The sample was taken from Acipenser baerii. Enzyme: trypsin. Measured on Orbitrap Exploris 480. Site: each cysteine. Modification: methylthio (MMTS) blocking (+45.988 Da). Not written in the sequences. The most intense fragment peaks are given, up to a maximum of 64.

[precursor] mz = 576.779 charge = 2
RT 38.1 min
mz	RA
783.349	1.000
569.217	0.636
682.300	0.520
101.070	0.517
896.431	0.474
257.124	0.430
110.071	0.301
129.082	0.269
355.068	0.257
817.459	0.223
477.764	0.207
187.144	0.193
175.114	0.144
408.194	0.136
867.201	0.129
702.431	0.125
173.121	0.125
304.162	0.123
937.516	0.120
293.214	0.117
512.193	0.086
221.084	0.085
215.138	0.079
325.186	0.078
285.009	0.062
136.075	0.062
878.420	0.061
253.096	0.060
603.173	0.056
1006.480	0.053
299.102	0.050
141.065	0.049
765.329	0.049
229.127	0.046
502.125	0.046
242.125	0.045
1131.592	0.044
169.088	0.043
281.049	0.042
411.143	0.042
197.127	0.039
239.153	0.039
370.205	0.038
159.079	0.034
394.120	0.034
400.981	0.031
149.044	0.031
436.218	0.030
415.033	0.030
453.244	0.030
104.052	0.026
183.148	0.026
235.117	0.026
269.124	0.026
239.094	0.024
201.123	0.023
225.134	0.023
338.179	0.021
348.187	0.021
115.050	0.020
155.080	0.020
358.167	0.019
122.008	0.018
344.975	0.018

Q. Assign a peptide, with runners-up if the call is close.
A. AGQLTLGTSCR
P(correct): 0.99

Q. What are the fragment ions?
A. 101.070 a2, 187.144 int. LT-CO, 197.127 int. LT-H2O, 215.138 int. LT, 229.127 a3, 257.124 b3, 370.205 b4, 394.120 y3-NH3, 411.143 y3, 453.244 b5-H2O, 512.193 y4, 569.217 y5, 682.300 y6, 783.349 y7, 878.420 y8-H2O, 896.431 y8, 1006.480 y9-H2O

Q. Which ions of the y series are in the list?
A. y3, y4, y5, y6, y7 and y8.

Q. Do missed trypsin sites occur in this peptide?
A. None.